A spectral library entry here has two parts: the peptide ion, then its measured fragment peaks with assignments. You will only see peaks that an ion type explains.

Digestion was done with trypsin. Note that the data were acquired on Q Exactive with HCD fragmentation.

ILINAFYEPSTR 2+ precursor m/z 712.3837
• m=120.081 h=10.3 <immonium F>
• m=136.076 h=13.2 <immonium Y>
• m=158.093 h=6.0 <y1-NH3>
• m=175.119 h=12.1 <y1>
• m=199.180 h=66.2 <a2>
• m=227.175 h=100.0 <b2>
• m=299.171 h=27.6 <int(INA)>
• m=333.156 h=6.7 <int(NAF)>
• m=341.217 h=9.2 <int(LIN)>
• m=412.256 h=18.3 <int(LINA)>
• m=443.225 h=8.7 <y4-NH3>
• m=460.251 h=53.5 <y4>
• m=589.295 h=27.2 <y5>
• m=752.357 h=68.4 <y6>
• m=899.425 h=74.3 <y7>
• m=970.461 h=47.8 <y8>
• m=1067.480 h=6.6 <y9-NH3>
• m=1084.506 h=91.8 <y9>
• m=1180.553 h=6.0 <y10-NH3>
• m=1197.589 h=39.8 <y10>
Certainty: 0.99

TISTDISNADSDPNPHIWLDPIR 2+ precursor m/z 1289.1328
• m=187.144 h=6.6 <a2>
• m=215.139 h=5.9 <b2>
• m=304.113 h=3.8 <int(STD)>
• m=385.255 h=100.0 <y3>
• m=417.198 h=4.3 <int(ISTD)>
• m=518.245 h=12.7 <b5>
• m=603.337 h=2.8 <a6>
• m=613.320 h=6.0 <b6-H2O>
• m=613.363 h=5.1 <y5>
• m=631.331 h=6.2 <b6>
• m=679.373 h=3.1 <y11++>
• m=700.356 h=3.0 <b7-H2O>
• m=718.360 h=3.5 <b7>
• m=799.446 h=51.9 <y6>
• m=885.429 h=3.9 <b9-H2O>
• m=903.444 h=7.7 <b9>
• m=912.530 h=11.4 <y7>
• m=973.971 h=5.6 <y17++>
• m=974.480 h=7.8 <y17++ isotope>
• m=1018.467 h=8.2 <b10>
• m=1030.516 h=12.7 <y18++>
• m=1049.589 h=4.4 <y8>
• m=1088.028 h=3.1 <y19++>
• m=1138.550 h=3.7 <y20++>
• m=1146.642 h=26.8 <y9>
• m=1182.068 h=12.8 <y21++>
• m=1202.511 h=4.1 <b12-H2O>
• m=1220.528 h=18.0 <b12>
• m=1280.139 h=12.5 <p-H2O++>
• m=1280.627 h=23.9 <p-NH3++>
• m=1357.738 h=90.9 <y11>
• m=1431.618 h=3.8 <b14>
• m=1472.764 h=7.0 <y12>
• m=1559.796 h=17.3 <y13>
• m=1665.740 h=9.7 <b16>
• m=1674.820 h=11.5 <y14>
• m=1745.862 h=7.9 <y15>
• m=1750.828 h=4.1 <a17>
• m=1778.823 h=18.9 <b17>
• m=1859.915 h=6.3 <y16>
• m=1946.941 h=16.1 <y17>
• m=2060.023 h=2.7 <y18>
• m=2078.002 h=4.3 <b19>
• m=2175.997 h=3.5 <b20-NH3>
• m=2193.018 h=28.7 <b20>
Certainty: 0.99

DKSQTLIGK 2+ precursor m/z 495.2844
• m=74.061 h=6.7 <immonium T>
• m=84.045 h=6.3 <immonium Q-NH3>
• m=84.081 h=51.4 <immonium K-NH3>
• m=86.097 h=66.2 <immonium L/I>
• m=101.071 h=58.5 <immonium Q>
• m=129.102 h=100.0 <y1-H2O>
• m=130.086 h=13.4 <y1-NH3>
• m=147.113 h=23.7 <y1>
• m=186.123 h=15.3 <y2-H2O>
• m=204.134 h=52.1 <y2>
• m=226.118 h=30.3 <b2-H2O>
• m=244.129 h=19.1 <b2>
• m=313.149 h=7.9 <b3-H2O>
• m=317.218 h=15.4 <y3>
• m=430.229 h=6.9 <int(SQTL)>
• m=437.771 h=17.7 <y8++>
• m=659.408 h=7.0 <y6>
• m=746.439 h=39.9 <y7>
• m=786.435 h=7.2 <b7>
Certainty: 0.99